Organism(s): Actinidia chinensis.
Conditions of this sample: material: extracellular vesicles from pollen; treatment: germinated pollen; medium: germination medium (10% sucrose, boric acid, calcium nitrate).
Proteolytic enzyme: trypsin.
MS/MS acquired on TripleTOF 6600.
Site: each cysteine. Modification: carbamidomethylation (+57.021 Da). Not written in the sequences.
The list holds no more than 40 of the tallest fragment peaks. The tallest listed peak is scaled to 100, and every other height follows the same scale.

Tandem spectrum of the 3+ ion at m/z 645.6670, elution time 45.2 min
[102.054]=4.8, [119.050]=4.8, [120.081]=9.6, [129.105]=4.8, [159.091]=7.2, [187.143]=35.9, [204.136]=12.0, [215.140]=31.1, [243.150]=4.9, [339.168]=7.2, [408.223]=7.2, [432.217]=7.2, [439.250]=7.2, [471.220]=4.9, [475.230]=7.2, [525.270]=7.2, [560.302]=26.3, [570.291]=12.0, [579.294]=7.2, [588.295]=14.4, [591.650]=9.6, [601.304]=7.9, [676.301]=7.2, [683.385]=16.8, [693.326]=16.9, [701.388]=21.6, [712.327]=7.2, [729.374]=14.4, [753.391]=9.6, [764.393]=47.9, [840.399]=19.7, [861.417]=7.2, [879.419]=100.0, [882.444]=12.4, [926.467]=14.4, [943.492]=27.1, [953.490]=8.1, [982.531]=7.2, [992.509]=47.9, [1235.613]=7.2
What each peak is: 204.136 y2, 560.302 y5, 764.393 y7, 879.419 y8, 992.509 y9, 215.140 b2, 475.230 b4, 588.295 b5, 701.388 b6, 943.492 b8, 861.417 y8-H2O, 570.291 b5-H2O, 683.385 b6-H2O, 926.467 b8-NH3, 187.143 a2, 471.220 internal-NQLD, 102.054 Imm-E, 120.081 Imm-F
Peptide matches:
1. TLMELLNQLDGFDQLGK (confident, 99%)
Modifications: none
Monoisotopic mass: 1933.9819 Da
Share of listed intensity explained: 70%